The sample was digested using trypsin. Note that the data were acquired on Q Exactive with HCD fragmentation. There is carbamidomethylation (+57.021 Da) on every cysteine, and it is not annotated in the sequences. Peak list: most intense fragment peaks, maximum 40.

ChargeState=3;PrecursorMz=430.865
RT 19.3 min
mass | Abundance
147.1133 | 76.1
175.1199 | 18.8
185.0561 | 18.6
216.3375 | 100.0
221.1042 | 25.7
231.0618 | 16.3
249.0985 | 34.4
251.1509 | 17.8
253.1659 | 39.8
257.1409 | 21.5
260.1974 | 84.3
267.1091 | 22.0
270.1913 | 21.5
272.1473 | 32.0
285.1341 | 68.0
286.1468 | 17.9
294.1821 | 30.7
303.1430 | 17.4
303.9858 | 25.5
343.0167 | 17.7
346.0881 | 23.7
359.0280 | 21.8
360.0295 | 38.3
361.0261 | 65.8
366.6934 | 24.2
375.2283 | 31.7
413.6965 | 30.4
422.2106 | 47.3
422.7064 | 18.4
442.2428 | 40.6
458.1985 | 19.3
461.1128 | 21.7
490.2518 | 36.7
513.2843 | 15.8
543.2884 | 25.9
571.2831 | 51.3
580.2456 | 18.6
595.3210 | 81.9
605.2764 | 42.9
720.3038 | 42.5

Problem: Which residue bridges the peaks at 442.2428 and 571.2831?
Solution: The spacing of 129.0403 matches glutamate (E), whose residue mass is 129.0426.

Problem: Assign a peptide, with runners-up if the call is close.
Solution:
1) LRDGEDDDDIK - firm

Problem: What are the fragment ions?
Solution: y1 (147.1133); b2-17 (253.1659); y2 (260.1974); b2 (270.1913); b5(2+) (286.1468); y5(2+) (303.1430); internal-DDD (346.0881); y3 (375.2283); b4 (442.2428); internal-RDGE (458.1985); internal-DDDD (461.1128); y4 (490.2518); a5 (543.2884); b5 (571.2831); y10-18(2+) (580.2456); y5 (605.2764); y6 (720.3038)